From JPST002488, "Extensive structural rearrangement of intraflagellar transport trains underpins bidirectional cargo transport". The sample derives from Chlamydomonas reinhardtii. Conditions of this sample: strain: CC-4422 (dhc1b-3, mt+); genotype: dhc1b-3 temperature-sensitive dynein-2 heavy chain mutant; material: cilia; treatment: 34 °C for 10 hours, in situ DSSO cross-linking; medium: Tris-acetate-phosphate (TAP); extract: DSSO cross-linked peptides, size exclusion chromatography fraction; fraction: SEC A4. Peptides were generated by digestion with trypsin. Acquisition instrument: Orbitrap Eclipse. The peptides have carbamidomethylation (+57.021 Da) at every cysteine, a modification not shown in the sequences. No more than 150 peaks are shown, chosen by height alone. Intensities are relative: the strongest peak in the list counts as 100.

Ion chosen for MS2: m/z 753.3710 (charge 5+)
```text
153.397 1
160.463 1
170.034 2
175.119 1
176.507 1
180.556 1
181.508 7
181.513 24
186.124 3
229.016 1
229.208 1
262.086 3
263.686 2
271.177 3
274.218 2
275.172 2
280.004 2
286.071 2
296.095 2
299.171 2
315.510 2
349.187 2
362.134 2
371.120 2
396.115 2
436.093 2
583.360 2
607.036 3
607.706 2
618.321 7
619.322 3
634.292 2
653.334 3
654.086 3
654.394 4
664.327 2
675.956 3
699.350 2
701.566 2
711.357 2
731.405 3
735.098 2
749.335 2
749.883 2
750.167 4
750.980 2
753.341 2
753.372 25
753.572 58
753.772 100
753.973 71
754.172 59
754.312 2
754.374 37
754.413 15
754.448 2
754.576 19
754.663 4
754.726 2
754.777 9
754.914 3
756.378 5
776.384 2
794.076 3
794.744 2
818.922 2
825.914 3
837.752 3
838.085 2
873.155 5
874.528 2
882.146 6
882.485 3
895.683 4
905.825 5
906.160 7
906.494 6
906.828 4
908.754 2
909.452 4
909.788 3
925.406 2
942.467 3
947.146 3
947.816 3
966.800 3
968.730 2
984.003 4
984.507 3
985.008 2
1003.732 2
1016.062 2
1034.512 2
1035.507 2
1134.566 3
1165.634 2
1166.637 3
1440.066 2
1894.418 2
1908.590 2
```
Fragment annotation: 175.12 [y(1) +R], 618.32 [y(6)], 731.41 [y(7) +L], 749.88 [y(14)++], 984.00 [y(18)++], 756.38 [y(20)+++ +HY], 794.08 [y(21)+++ +I], 837.75 [y(22)+++ +M], 186.12 [b(2) +GK], 349.19 [b(3) +Y], 664.33 [b(6) +DTV], 925.41 [b(8) +TC], 753.37 [precursor^5], 619.32 [y(6) 13C], 753.57 [precursor^5 13C], 753.77 [precursor^5 13C2], 753.97 [precursor^5 13C3], 838.09 [y(22)+++ 13C], 984.51 [y(18)++ 13C], 985.01 [y(18)++ 13C2]
Potential peptides:
1. GKYDTVTCLDVMIHYPQDKVDAMITHLAGLSDR - 0.90
Calculated monoisotopic mass: 3761.8215 Da
Precursor mass error: -0.8 ppm
Bond coverage: 12 of 32
From protein: Magnesium-protoporphyrin IX methyltransferase C-terminal domain-containing protein (CHLRE_12g498550v5, A8JGJ6)
Protein positions: 222-254
Species: Chlamydomonas reinhardtii
Precursor neutral mass: 3761.819 Da
Order not shown by the fragments: G1-K2, D4-V6, T7-C8, L9-V11, H14-Y15, P16-K19, V20-H26, A28-D32